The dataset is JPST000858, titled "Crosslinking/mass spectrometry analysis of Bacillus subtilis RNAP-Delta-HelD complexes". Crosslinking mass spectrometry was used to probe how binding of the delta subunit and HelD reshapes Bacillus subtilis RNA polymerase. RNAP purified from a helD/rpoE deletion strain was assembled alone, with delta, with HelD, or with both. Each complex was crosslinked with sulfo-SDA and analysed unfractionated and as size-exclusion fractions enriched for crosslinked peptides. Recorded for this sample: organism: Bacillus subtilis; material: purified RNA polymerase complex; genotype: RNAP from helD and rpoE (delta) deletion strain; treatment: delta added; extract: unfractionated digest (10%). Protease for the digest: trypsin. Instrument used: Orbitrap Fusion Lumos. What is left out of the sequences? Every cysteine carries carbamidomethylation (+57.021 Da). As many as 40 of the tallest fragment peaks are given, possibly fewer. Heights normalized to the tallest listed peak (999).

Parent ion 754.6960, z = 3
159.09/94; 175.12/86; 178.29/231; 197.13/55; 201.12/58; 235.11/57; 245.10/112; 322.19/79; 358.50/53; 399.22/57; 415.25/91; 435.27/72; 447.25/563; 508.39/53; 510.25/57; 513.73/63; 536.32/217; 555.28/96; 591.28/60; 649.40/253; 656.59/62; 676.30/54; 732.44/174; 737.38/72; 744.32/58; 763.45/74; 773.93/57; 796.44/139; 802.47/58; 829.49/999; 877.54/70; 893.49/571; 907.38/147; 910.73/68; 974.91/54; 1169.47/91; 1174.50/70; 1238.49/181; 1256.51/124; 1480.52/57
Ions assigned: 829.49 -> y7-CH4SO, 893.49 -> y7, 447.25 -> y7²⁺, 649.40 -> y5, 536.32 -> y4, 1238.49 -> b10-H2O, 732.44 -> y6-CH4SO, 907.38 -> b7, 796.44 -> y6, 1256.51 -> b10, 245.10 -> internal PM[Oxidation], 159.09 -> Imm-W, 1169.47 -> b9, 415.25 -> y7-CH4SO²⁺, 175.12 -> y1, 322.19 -> y2, 435.27 -> y3, 201.12 -> internal SL, 744.32 -> b6, 676.30 -> b11-H2O²⁺
Candidate: WSVHSM[Oxidation]YFDSLPM[Oxidation]LTLFR
Match confidence: 98%
Not ruled out: none in contention
PTMs: oxidation on M6 and oxidation on M13; Monoisotopic mass: 2261.0649 Da; Matched intensity: 74%; Cleavages seen: 11 of 17; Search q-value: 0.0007; Measured neutral mass: 2261.066 Da; Order not fixed by the main ion series: W1-M6, F8-D9